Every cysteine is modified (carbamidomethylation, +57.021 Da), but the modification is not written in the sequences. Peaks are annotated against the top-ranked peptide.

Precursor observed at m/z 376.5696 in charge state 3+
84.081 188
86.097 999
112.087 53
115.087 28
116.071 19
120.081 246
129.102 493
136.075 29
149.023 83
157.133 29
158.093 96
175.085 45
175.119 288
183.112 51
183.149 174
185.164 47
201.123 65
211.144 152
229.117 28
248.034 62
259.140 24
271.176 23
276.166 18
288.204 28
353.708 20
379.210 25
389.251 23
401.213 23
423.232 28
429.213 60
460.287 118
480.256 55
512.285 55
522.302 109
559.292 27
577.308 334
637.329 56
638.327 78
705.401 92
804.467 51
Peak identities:
  175.119 y1
  379.210 y3
  480.256 y4
  577.308 y5
  705.401 y6
  804.467 y7
  211.144 b2
  158.093 y1-NH3
  559.292 y5-H2O
  183.149 a2
  84.081 imm(K-NH3)
  86.097 imm(L/I)
  112.087 imm(R-NH3)
  120.081 imm(F)
Call: LPLVKPTGFR (0.99)
Modified residues: none; Elemental formula: C54H90N14O12; Intensity explained: 63%; Cleavages seen: 7 of 9; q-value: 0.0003; Neutral mass: 1126.687 Da

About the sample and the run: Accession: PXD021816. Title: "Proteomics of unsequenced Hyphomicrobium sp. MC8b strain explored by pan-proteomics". The origin of the sample is Hyphomicrobium sp. MC8b. Experimental condition: strain: MC8b; material: cells; medium: mineral minimal medium; time: exponential phase; genome: PRJEB40967. Enzymatic digestion was performed using trypsin. These spectra were measured on Q Exactive HF.